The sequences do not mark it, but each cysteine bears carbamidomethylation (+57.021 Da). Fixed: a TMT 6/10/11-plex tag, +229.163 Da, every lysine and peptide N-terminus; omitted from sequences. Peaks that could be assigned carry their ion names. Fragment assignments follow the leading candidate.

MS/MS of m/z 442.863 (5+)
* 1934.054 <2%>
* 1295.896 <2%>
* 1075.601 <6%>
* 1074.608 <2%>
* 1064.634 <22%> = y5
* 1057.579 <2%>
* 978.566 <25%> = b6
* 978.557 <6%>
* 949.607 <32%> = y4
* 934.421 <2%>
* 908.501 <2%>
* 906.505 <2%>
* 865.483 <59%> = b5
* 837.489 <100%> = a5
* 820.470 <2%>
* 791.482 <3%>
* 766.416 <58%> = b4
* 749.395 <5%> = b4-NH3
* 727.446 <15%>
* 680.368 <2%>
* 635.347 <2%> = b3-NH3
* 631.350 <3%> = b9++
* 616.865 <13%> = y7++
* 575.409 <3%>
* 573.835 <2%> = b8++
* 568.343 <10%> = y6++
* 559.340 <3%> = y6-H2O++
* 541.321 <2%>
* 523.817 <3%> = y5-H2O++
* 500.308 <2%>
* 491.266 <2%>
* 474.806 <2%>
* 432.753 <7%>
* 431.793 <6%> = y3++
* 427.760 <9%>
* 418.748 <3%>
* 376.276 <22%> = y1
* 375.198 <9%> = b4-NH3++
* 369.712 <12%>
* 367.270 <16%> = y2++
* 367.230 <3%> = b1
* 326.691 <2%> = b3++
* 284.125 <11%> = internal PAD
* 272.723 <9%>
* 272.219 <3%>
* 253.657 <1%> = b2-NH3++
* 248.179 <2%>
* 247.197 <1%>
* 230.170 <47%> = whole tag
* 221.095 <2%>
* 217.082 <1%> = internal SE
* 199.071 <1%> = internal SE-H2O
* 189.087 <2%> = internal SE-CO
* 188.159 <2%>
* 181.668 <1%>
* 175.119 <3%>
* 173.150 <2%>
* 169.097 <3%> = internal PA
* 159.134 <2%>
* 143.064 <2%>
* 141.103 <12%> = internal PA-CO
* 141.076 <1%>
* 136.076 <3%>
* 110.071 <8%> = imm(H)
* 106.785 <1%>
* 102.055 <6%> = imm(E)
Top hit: HRENVIPADSEKK - almost certain, 99%
Chemical formula: C88[13C]12H167N24[15N]3O28
Calculated monoisotopic mass: 2209.2788 Da
Share of listed intensity explained: 80%
Backbone bonds with an ion: 11 of 12
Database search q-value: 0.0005
Species: Homo sapiens

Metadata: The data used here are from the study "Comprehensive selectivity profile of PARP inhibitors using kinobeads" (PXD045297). Species: Homo sapiens. The sample was digested using trypsin.